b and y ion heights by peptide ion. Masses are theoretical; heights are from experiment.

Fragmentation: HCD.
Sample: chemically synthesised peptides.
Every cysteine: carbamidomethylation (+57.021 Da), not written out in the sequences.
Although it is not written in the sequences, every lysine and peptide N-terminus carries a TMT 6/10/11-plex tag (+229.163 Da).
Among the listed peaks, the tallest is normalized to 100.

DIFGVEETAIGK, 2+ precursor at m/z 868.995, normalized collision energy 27
345.197 | 62 "b1" / 376.276 | 24 "y1" / 433.297 | 100 "y2" / 458.281 | 75 "b2" / 546.381 | 40 "y3" / 605.350 | 57 "b3"
617.418 | 25 "y4" / 662.371 | 26 "b4" / 718.466 | 36 "y5" / 761.440 | 57 "b5" / 847.509 | 48 "y6" / 890.482 | 33 "b6"
976.551 | 42 "y7" / 1019.525 | 20 "b7" / 1075.620 | 7 "y8" / 1120.572 | 13 "b8" / 1132.641 | 33 "y9" / 1191.609 | 19 "b9"
1279.710 | 37 "y10" / 1304.694 | 26 "b10" / 1361.715 | 6 "b11" / 1392.794 | 13 "y11"

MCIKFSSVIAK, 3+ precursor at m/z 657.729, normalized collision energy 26
361.211 | 15 "b1" / 376.276 | 37 "y1" / 447.313 | 47 "y2" / 496.295 | 25 "b4^2+" / 521.241 | 11 "b2" / 560.397 | 62 "y3"
569.829 | 41 "b5^2+" / 613.346 | 58 "b6^2+" / 656.862 | 38 "b7^2+" / 659.465 | 16 "y4" / 669.431 | 17 "y8^2+" / 706.396 | 100 "b8^2+"
725.974 | 14 "y9^2+" / 746.497 | 26 "y5" / 762.938 | 78 "b9^2+" / 798.456 | 37 "b10^2+" / 805.989 | 47 "y10^2+" / 833.529 | 18 "y6"
980.598 | 12 "y7"

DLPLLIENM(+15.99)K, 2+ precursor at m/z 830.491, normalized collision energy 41
345.197 | 100 "b1" / 376.276 | 15 "y1" / 458.281 | 39 "b2" / 523.311 | 1 "y2" / 555.334 | 17 "b3" / 637.354 | 2 "y3"
668.418 | 31 "b4" / 766.397 | 1 "y4" / 781.502 | 27 "b5" / 879.481 | 1 "y5" / 894.586 | 9 "b6" / 1023.629 | 6 "b7"
1137.672 | 3 "b8"

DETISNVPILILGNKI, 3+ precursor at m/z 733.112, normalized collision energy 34
345.197 | 8 "b1" / 489.360 | 9 "y2" / 575.287 | 15 "b3" / 603.403 | 18 "y3" / 605.410 | 4 "y9^2+" / 660.424 | 100 "y4"
688.371 | 11 "b4" / 773.508 | 47 "y5" / 775.404 | 7 "b5" / 886.592 | 22 "y6" / 889.446 | 57 "b6" / 988.515 | 89 "b7"
999.676 | 8 "y7" / 1198.652 | 8 "b9" / 1209.813 | 9 "y9" / 1311.736 | 6 "b10"

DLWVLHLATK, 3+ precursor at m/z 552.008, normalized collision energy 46
345.197 | 47 "b1" / 376.276 | 25 "y1" / 458.281 | 77 "b2" / 477.323 | 27 "y2" / 548.361 | 47 "y3" / 644.361 | 100 "b3"
661.445 | 24 "y4" / 743.429 | 63 "b4" / 798.503 | 2 "y5" / 856.513 | 19 "b5" / 911.588 | 1 "y6"

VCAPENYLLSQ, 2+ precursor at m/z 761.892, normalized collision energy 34
147.076 | 54 "y1" / 234.108 | 100 "y2" / 329.239 | 9 "b1" / 347.193 | 15 "y3" / 460.277 | 3 "y4" / 489.269 | 18 "b2"
560.306 | 76 "b3" / 623.340 | 1 "y5" / 657.359 | 2 "b4" / 786.402 | 25 "b5" / 900.445 | 98 "b6" / 1063.508 | 75 "b7"
1176.592 | 49 "b8" / 1289.676 | 19 "b9" / 1376.708 | 2 "b10"

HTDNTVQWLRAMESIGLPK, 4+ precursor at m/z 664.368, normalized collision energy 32
237.168 | 39 "y2^2+" / 293.710 | 2 "y3^2+" / 349.177 | 2 "b4^2+" / 367.229 | 2 "b1" / 376.276 | 15 "y1" / 399.701 | 7 "b5^2+"
449.235 | 3 "b6^2+" / 473.328 | 100 "y2" / 513.264 | 4 "b7^2+" / 517.946 | 1 "b11^3+" / 583.304 | 3 "b3" / 586.413 | 2 "y3"
604.640 | 2 "b13^3+" / 606.304 | 2 "b8^2+" / 633.651 | 3 "b14^3+" / 643.434 | 12 "y4" / 740.897 | 2 "b10^2+" / 776.415 | 3 "b11^2+"
798.394 | 2 "b5" / 815.471 | 2 "y12^2+" / 841.935 | 3 "b12^2+" / 879.500 | 4 "y13^2+" / 897.463 | 2 "b6" / 906.457 | 8 "b13^2+"
949.973 | 17 "b14^2+" / 1006.515 | 3 "b15^2+" / 1035.025 | 43 "b16^2+" / 1091.568 | 7 "b17^2+"

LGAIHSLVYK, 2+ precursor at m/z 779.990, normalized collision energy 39
343.254 | 49 "b1" / 376.276 | 84 "y1" / 400.276 | 38 "b2" / 471.313 | 100 "b3" / 539.339 | 65 "y2" / 584.397 | 53 "b4"
638.407 | 25 "y3" / 721.456 | 34 "b5" / 751.492 | 28 "y4" / 838.524 | 39 "y5" / 921.572 | 22 "b7" / 975.582 | 34 "y6"
1020.640 | 30 "b8"

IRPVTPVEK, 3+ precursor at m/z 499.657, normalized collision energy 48
250.181 | 29 "b2^2+" / 253.163 | 12 "y2^2+" / 298.708 | 12 "b3^2+" / 343.254 | 63 "b1" / 348.242 | 11 "b4^2+" / 351.223 | 5 "y4^2+"
376.276 | 100 "y1" / 398.766 | 9 "b5^2+" / 447.292 | 8 "b6^2+" / 496.826 | 5 "b7^2+" / 499.355 | 15 "b2" / 505.318 | 80 "y2"
561.348 | 5 "b8^2+" / 596.408 | 5 "b3" / 604.387 | 35 "y3" / 695.477 | 5 "b4" / 701.440 | 35 "y4" / 796.524 | 3 "b5"
802.487 | 5 "y5" / 998.608 | 3 "y7" / 1121.688 | 2 "b8"

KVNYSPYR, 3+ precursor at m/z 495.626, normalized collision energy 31
175.119 | 93 "y1" / 294.218 | 21 "b1^2+" / 343.752 | 14 "b2^2+" / 400.773 | 29 "b3^2+" / 435.235 | 7 "y3" / 482.305 | 36 "b4^2+"
522.267 | 14 "y4" / 525.821 | 100 "b5^2+" / 655.879 | 71 "b7^2+" / 685.330 | 14 "y5" / 799.373 | 14 "y6" / 898.442 | 14 "y7"

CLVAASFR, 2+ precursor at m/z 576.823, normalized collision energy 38
175.119 | 100 "y1" / 322.187 | 14 "y2" / 390.201 | 85 "b1" / 409.219 | 8 "y3" / 480.257 | 13 "y4" / 503.285 | 71 "b2"
551.294 | 26 "y5" / 602.353 | 86 "b3" / 650.362 | 26 "y6" / 673.390 | 87 "b4" / 744.428 | 60 "b5" / 763.446 | 38 "y7"
831.460 | 30 "b6"

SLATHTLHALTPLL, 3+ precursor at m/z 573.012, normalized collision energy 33
132.102 | 23 "y1" / 245.186 | 10 "y2" / 317.202 | 1 "b1" / 342.239 | 27 "y3" / 370.219 | 7 "b5^2+" / 420.742 | 11 "b6^2+"
443.286 | 4 "y4" / 477.285 | 15 "b7^2+" / 501.323 | 4 "b3" / 545.814 | 69 "b8^2+" / 558.332 | 3 "y10^2+" / 581.333 | 100 "b9^2+"
602.371 | 8 "b4" / 637.875 | 49 "b10^2+" / 644.375 | 1 "y12^2+" / 688.398 | 41 "b11^2+" / 736.925 | 10 "b12^2+" / 739.430 | 4 "b5"
793.467 | 10 "b13^2+" / 840.478 | 7 "b6" / 953.562 | 11 "b7"

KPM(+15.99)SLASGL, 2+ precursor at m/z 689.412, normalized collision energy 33
132.102 | 6 "y1" / 189.123 | 10 "y2" / 276.155 | 11 "y3" / 347.193 | 5 "y4" / 459.778 | 16 "b4^2+" / 460.277 | 5 "y5"
516.320 | 58 "b5^2+" / 547.309 | 1 "y6" / 551.838 | 100 "b6^2+" / 587.428 | 64 "b1" / 595.354 | 80 "b7^2+" / 623.865 | 47 "b8^2+"
791.397 | 17 "y8" / 918.548 | 2 "b4" / 1031.632 | 3 "b5" / 1102.669 | 5 "b6"

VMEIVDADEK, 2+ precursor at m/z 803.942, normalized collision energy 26
329.239 | 59 "b1" / 376.276 | 33 "y1" / 460.279 | 27 "b2" / 505.318 | 100 "y2" / 589.322 | 46 "b3" / 620.345 | 10 "y3"
691.382 | 74 "y4" / 702.406 | 45 "b4" / 801.474 | 27 "b5" / 806.409 | 33 "y5" / 905.478 | 41 "y6" / 916.501 | 71 "b6"
987.538 | 10 "b7" / 1018.562 | 29 "y7" / 1102.565 | 77 "b8" / 1147.604 | 18 "y8" / 1231.608 | 16 "b9" / 1278.645 | 58 "y9"